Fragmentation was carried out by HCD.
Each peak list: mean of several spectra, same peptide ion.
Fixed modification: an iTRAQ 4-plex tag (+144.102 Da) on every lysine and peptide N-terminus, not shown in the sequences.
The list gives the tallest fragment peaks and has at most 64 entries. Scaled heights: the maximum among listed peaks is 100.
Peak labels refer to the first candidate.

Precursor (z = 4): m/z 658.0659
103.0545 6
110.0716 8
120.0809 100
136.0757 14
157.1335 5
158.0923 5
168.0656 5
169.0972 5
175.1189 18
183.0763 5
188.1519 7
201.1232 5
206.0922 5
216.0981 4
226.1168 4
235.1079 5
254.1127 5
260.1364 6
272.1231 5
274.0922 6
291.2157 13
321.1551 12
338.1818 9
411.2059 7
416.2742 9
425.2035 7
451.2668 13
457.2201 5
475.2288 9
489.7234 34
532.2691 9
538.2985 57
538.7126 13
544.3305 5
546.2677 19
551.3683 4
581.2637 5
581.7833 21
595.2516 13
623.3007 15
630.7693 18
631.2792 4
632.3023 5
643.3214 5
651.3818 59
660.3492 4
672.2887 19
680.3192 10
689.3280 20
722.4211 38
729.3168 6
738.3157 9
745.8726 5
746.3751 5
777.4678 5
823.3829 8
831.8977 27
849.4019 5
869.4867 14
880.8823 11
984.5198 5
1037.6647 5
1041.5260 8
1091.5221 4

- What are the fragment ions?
  imm. H at 110.0716, imm. F at 120.0809, imm. Y at 136.0757, y1-NH3 at 158.0923, int PA at 169.0972, y1 at 175.1189, int IS at 201.1232, int QS at 216.0981, b1 at 260.1364, y2-NH3 at 321.1551, y2 at 338.1818, b7-H3PO4 2+ at 425.2035, y3 at 451.2668, b3-H2O at 457.2201, b3 at 475.2288, b8-H3PO4 2+ at 489.7234, y4 at 538.2985, b8 2+ at 538.7126, b9-H3PO4 2+ at 546.2677, b10-H3PO4 2+ at 581.7833, b9 2+ at 595.2516, b10 2+ at 630.7693, b10 2+ iso1 at 631.2792, b11-H3PO4 2+ at 632.3023, b5 at 643.3214, y5 at 651.3818, b11-H2O 2+ at 672.2887, b12-H3PO4 2+ at 689.3280, y6 at 722.4211, b12-H2O 2+ at 729.3168, b12 2+ at 738.3157, b13-H3PO4 2+ at 745.8726, b13-H3PO4 2+ iso1 at 746.3751, b15-H3PO4 2+ at 831.8977, b7-H3PO4 at 849.4019, y7 at 869.4867, b15 2+ at 880.8823, y8 at 984.5198, y9 at 1041.5260, b9-H3PO4 at 1091.5221

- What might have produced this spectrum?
  DQSPAS[Phospho]HEIATNLGDFAISLYR, probability 85% or DQS[Phospho]PASHEIATNLGDFAISLYR, probability 10%

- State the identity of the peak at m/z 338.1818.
  The ion observed at m/z 338.1818 is y2. It represents the last 2 residues (YR), charge 1+.

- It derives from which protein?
  Alpha-1-antitrypsin 1-1 (Serpina1a, P07758), residues 36 to 57 (shared; other genes: 3).

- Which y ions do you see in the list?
  y1, y2, y3, y4, y5, y6, y7, y8 and y9.